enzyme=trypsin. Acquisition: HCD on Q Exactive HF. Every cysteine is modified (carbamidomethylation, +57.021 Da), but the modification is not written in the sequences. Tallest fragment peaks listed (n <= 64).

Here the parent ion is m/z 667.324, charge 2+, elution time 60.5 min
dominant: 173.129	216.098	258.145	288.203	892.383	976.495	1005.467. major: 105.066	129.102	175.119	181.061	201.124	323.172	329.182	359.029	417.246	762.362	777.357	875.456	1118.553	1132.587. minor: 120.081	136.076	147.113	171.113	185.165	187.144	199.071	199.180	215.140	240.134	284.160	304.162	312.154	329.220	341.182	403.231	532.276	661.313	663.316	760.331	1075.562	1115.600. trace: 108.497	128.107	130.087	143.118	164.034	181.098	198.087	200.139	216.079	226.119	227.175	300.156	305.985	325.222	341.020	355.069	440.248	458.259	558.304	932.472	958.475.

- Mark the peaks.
  y1 +R (175.119); y2 +E (304.162); y3 +L (417.246); y4 +D (532.276); y5 +M (663.316); y6 +N (777.357); y7 +D (892.383); y8 +L (1005.467); y9 +L (1118.553); b2 +SQ (216.098); b3 +L (329.182); y6-NH3 (760.331); b2-H2O (198.087); b2-NH3 (199.071); b3-NH3 (312.154)

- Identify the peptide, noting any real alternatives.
    SQLLDNMDLER | high
Another precursor seems to contribute: SLGVTITEEDIR (2+, m/z 666.85): b2 (201.124); b3 (258.145); y2 (288.203); y3 (403.231); b5 (458.259); y5 (661.313); y6 (762.362); y8 (976.495); y9 (1075.562); y10 (1132.587)